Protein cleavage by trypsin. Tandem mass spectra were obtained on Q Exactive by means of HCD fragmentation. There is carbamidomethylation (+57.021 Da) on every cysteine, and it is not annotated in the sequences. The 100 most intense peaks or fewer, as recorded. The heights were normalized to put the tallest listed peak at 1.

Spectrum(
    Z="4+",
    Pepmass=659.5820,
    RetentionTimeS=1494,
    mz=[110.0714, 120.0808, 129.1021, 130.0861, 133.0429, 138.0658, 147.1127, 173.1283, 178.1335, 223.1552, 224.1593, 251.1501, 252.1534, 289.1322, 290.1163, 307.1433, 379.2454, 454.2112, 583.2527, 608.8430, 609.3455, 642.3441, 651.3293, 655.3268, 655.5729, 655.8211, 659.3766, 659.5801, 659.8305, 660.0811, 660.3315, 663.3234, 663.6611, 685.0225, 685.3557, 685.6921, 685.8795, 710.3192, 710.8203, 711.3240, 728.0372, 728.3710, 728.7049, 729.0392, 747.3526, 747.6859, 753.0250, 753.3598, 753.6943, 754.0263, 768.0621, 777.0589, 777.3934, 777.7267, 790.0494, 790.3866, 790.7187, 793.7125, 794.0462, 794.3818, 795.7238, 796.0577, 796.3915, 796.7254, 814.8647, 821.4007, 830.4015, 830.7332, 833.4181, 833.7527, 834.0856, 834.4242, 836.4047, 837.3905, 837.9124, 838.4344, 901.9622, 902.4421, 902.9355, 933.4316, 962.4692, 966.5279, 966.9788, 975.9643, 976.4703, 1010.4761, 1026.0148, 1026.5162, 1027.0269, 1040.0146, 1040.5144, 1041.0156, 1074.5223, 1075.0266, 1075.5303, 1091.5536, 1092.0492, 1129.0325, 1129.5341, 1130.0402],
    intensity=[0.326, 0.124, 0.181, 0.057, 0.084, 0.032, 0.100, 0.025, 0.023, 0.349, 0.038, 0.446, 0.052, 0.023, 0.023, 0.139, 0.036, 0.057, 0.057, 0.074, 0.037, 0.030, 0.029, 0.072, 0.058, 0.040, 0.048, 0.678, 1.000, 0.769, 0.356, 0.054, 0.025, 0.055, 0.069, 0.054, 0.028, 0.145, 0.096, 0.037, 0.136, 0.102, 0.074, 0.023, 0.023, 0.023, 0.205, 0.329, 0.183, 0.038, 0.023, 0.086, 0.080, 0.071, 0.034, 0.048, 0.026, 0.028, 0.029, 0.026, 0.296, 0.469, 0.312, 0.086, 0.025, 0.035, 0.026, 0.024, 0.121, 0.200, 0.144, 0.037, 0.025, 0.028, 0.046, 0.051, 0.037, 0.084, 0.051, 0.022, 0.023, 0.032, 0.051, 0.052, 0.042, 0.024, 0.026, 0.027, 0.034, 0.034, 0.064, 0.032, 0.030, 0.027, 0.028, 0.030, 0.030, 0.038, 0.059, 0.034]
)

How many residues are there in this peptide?
Number of residues: 23.

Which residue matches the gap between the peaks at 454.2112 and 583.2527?
The gap equals 129.0415 and corresponds to glutamate (E), which has a residue mass of 129.0426.

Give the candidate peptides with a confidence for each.
- HLKPGDRVAIEPGAPRENDEFCK [99%]

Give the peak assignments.
mz,ion
659.83,precursor⁴⁺+i
660.08,precursor⁴⁺+2i
659.58,precursor⁴⁺
796.06,y21³⁺+i
251.15,b2
660.33,precursor⁴⁺+3i
223.16,a2
753.36,y20³⁺+i
110.07,imm H
796.39,y21³⁺+2i
795.72,y21³⁺
753.03,y20³⁺
833.75,y22³⁺+i
753.69,y20³⁺+2i
129.10,y1-H2O
710.32,y12²⁺
834.09,y22³⁺+2i
307.14,y2
728.04,b20³⁺
120.08,imm F
833.42,y22³⁺
728.37,b20³⁺+i
147.11,y1
710.82,y12²⁺+i
796.73,y21³⁺+3i
777.06,b21³⁺
133.04,imm C(cam)
777.39,b21³⁺+i
608.84,b11²⁺
728.70,b20³⁺+2i
655.33,precursor-NH3⁴⁺
777.73,b21³⁺+2i
685.36,b19³⁺+i
1129.53,y20²⁺+i
655.57,precursor-NH3⁴⁺+i
130.09,y1-NH3
454.21,y3
583.25,y4
685.02,b19³⁺
663.32,y17³⁺
685.69,b19³⁺+2i
252.15,b2+i
655.82,precursor-NH3⁴⁺+2i
1129.03,y20²⁺
224.16,a2+i
754.03,y20³⁺+3i
834.42,y22³⁺+3i
609.35,b11²⁺+i
711.32,y12²⁺+2i
379.25,b3
1130.04,y20²⁺+2i
1091.55,b20²⁺
1092.05,b20²⁺+i
685.88,b13²⁺
830.40,b22³⁺
663.66,y17³⁺+i
830.73,b22³⁺+i
729.04,b20³⁺+3i
289.13,y2-H2O
290.12,y2-NH3